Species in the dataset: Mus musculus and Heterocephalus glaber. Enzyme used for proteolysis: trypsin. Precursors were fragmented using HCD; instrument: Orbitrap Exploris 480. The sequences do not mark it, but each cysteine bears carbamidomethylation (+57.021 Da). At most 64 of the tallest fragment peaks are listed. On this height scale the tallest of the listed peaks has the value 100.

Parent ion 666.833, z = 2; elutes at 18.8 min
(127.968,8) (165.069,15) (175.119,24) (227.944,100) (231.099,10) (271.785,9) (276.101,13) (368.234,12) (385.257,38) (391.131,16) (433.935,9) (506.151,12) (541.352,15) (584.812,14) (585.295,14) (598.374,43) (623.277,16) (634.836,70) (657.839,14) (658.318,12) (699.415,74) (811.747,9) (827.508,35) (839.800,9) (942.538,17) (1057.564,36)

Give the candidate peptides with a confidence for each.
M(+15.99)QDDKTGGVPIR [very high, 99%]

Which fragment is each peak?
y7	699.415
precursor-CH4SO^2	634.836
y6	598.374
y3	385.257
y10	1057.564
y8	827.508
y1	175.119
y9	942.538
b3	391.131
y5	541.352
y11-NH3^2	584.812
precursor-H2O^2	657.839
b2	276.101
b4	506.151
y3-NH3	368.234
precursor-NH3^2	658.318

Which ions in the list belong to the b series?
b2, b3 and b4.

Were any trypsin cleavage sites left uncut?
1 in total, after K5.